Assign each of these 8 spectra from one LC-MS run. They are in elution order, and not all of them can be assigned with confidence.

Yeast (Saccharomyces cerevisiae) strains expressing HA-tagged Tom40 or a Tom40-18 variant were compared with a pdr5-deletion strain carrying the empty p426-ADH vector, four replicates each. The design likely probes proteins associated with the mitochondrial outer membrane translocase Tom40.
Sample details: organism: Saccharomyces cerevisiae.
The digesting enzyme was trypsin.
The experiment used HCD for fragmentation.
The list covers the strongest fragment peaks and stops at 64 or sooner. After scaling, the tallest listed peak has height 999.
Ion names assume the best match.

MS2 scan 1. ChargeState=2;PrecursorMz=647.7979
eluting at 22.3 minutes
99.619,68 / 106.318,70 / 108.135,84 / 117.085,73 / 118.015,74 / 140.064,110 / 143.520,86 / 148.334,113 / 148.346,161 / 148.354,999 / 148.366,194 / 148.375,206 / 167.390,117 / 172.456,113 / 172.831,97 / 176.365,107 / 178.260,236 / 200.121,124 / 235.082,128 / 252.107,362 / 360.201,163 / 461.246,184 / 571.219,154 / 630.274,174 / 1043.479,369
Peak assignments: 1043.479: y10+, 252.107: b2+, 235.082: b2-NH3+, 630.274: b6-H2O+
First choice: NHPANNSNNANK
Posterior probability: 60%
Other candidates: something else, 40%

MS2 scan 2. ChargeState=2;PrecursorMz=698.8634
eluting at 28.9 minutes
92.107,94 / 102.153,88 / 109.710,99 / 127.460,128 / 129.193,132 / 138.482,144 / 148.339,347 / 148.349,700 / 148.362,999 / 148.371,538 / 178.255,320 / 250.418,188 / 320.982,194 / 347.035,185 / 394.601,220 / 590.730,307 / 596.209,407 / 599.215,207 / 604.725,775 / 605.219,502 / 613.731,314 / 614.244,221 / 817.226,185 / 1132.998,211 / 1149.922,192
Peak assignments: 614.244: b6+
First choice: DGDPTQIELRPR
Posterior probability: 45%
Other candidates: something else, 55%

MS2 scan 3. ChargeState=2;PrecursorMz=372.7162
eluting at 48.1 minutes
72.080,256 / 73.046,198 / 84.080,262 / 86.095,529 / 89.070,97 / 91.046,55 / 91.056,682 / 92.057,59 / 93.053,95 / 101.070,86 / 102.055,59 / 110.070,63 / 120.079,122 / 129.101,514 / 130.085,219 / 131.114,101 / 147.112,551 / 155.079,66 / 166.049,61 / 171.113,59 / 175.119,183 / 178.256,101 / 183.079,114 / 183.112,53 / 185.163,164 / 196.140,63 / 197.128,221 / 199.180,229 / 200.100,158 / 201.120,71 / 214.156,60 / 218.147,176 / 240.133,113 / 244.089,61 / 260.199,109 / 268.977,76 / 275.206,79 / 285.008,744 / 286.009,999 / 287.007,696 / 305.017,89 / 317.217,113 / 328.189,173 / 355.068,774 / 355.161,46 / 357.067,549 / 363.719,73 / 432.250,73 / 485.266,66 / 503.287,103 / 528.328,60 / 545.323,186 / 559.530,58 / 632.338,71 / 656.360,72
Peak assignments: 147.112: y1+, 218.147: y2+, 317.217: y3+, 432.250: y4+, 545.323: y5+, 200.100: b2+, 129.101: y1-H2O+, 130.085: y1-NH3+, 201.120: y2-NH3+, 656.360: y6-NH3+, 328.189: y6-H2O++, 183.079: b2-NH3+, 72.080: imm V, 84.080: imm K-NH3, 86.095: imm L/I, 101.070: imm Q
First choice: AQIDVAK
Posterior probability: 85%
Other candidates: something else, 15%

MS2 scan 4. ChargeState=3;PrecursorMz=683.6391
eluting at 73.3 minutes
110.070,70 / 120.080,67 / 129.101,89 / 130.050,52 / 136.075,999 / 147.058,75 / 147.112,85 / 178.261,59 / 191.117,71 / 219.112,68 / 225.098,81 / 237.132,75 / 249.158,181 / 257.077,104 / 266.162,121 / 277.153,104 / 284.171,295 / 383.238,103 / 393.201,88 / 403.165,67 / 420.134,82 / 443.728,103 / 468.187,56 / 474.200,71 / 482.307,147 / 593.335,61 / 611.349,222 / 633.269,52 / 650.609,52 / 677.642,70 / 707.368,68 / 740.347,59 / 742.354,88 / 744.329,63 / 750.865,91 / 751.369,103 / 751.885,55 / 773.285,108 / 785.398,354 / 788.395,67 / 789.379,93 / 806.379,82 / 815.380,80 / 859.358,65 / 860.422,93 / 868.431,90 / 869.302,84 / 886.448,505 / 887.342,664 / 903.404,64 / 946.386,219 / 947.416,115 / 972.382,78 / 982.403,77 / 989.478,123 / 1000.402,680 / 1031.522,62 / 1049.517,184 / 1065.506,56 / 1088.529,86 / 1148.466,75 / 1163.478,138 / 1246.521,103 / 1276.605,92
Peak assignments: no ion series assigned
First choice: unidentified

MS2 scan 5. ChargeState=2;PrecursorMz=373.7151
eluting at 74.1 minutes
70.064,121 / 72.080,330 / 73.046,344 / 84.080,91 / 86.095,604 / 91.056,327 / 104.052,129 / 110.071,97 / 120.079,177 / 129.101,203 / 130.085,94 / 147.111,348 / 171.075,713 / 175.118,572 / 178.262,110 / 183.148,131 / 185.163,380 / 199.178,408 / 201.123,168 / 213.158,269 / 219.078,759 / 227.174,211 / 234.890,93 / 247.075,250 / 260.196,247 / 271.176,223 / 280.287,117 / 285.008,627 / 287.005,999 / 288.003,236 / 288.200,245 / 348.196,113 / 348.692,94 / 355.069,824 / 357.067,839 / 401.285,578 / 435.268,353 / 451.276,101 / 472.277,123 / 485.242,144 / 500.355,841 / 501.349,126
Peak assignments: no ion series assigned
First choice: none found

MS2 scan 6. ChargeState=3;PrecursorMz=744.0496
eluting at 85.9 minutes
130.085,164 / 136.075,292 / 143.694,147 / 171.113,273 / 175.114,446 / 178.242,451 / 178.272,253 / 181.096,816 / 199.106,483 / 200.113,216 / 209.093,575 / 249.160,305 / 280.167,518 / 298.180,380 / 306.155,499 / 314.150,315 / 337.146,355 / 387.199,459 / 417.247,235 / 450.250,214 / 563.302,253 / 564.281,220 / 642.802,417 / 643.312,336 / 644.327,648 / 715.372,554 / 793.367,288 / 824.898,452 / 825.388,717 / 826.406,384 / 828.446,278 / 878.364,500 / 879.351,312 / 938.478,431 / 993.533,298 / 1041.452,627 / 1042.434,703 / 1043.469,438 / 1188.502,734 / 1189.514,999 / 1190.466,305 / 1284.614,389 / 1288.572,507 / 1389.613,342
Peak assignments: no ion series assigned
First choice: unknown

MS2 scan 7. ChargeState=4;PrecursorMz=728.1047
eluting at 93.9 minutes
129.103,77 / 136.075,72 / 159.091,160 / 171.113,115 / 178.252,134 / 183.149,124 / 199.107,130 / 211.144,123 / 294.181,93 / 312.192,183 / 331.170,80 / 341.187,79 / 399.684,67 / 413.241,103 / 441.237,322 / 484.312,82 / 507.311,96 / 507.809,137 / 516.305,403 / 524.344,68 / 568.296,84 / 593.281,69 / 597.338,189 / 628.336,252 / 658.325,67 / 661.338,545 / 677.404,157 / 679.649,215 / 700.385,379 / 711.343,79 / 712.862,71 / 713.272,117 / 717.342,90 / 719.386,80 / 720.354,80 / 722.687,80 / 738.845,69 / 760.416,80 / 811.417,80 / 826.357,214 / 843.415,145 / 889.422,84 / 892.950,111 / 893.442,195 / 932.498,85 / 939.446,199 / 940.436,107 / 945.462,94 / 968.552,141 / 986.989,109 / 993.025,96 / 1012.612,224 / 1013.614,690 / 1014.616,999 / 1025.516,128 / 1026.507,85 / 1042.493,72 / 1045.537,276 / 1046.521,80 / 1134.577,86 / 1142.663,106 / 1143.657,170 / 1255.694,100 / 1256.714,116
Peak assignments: 661.338: y5+, 331.170: y5++, 760.416: y6+, 843.415: y13++, 892.950: y14++, 713.272: b6+, 826.357: b7+, 939.446: b8+, 738.845: b12++, 679.649: b16+++, 717.342: b17+++, 597.338: y5-CH4SO+, 811.417: y13-CH4SO++, 136.075: imm Y, 159.091: imm W
First choice: TMNHNDLIWVHDYHLM(ox)LVPEM(ox)LR
Posterior probability: 90%

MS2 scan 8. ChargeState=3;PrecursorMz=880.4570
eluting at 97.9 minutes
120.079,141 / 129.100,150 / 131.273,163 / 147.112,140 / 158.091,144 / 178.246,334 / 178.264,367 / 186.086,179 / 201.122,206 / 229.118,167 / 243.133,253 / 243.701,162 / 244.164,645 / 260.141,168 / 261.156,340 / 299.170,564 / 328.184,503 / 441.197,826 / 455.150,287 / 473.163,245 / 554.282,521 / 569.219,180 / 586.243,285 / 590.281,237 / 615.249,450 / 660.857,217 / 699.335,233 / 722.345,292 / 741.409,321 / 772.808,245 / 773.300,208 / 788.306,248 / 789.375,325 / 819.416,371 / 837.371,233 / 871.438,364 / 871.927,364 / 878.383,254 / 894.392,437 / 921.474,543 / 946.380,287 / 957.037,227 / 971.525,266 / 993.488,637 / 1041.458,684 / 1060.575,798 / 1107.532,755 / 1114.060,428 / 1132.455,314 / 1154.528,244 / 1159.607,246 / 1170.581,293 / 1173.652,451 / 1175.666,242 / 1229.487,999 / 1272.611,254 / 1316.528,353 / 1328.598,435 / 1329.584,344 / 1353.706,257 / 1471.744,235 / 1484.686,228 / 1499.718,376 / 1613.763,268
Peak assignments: no ion series assigned
First choice: unassigned